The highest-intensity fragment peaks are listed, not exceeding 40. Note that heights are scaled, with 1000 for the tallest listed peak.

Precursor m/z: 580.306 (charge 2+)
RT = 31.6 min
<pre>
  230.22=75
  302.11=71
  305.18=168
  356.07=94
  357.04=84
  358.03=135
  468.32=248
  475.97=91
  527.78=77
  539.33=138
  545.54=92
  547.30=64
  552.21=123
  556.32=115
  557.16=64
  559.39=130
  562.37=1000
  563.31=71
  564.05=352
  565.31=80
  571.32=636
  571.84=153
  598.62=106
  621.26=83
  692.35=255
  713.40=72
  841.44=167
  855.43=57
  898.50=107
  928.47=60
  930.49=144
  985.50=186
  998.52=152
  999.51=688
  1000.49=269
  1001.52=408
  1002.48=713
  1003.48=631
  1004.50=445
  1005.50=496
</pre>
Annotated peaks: 468.32: b1, 539.33: b2, 571.32: p-H2O^2, 621.26: y7, 692.35: y8, 713.40: b4, 841.44: b6, 898.50: b7, 985.50: b8
Top candidate: (tmtpro)-YASSGAGSR (prob. 99%)
Theoretical neutral mass: 1158.5954 Da; Backbone bonds with an ion: 6 of 8

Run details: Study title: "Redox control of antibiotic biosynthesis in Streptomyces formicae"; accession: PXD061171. The biological material was derived from Streptomyces formicae. The sample: material: whole-cell biomass; medium: SFM agar; time: 5 days growth. The proteins underwent trypsin digestion. Acquired on Orbitrap Eclipse with CID. Fragment tolerance: 0.5 m/z.